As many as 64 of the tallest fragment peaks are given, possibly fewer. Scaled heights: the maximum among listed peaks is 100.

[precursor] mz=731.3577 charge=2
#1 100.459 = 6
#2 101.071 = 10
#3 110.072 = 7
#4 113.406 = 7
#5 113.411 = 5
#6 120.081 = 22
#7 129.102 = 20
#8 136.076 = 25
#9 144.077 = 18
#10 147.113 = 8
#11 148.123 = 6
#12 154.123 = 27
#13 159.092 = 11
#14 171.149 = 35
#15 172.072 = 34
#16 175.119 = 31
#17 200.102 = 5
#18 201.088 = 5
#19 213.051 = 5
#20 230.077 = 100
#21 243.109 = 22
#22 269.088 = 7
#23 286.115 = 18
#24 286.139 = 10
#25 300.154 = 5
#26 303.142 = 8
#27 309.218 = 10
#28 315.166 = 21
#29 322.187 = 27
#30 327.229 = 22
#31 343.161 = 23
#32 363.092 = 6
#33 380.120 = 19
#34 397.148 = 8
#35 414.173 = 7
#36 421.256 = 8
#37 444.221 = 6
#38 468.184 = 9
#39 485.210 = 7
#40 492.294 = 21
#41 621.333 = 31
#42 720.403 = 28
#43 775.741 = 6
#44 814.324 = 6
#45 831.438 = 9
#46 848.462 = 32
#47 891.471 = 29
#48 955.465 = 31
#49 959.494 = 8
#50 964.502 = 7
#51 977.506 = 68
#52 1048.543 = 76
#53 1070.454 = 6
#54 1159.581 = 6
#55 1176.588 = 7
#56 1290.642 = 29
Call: (carb)-QNQAEQVEAVFR (0.85)
Chemical formula: C61H96N20O22; Backbone bonds with an ion: 11 of 11; Source protein: Large ribosomal subunit protein mL65 (Mrps30, Q9D0G0); Location: 308-319; Measured neutral mass: 1460.701 Da
Explained peaks: 101.071 (Q immonium), 120.081 (F immonium), 144.077 (a1), 172.072 (b1), 175.119 (y1), 200.102 (internal QA), 201.088 (internal AE), 243.109 (internal NQ), 269.088 (b2-17), 286.115 (b2), 300.154 (internal VEA), 322.187 (y2), 397.148 (b3-17), 414.173 (b3), 421.256 (y3), 468.184 (b4-17), 485.210 (b4), 492.294 (y4), 621.333 (y5), 720.403 (y6), 831.438 (y7-17), 848.462 (y7), 959.494 (y8-18), 977.506 (y8), 1048.543 (y9), 1159.581 (y10-17), 1290.642 (y11)

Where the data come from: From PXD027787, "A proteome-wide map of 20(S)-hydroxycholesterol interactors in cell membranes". The specimen is from Mus musculus. The sample: strain: NIH3T3; material: cell lysate; extract: biotinylated 20(S)-hydroxycholesterol probe pulldown. Digest: trypsin. Precursors were fragmented using HCD.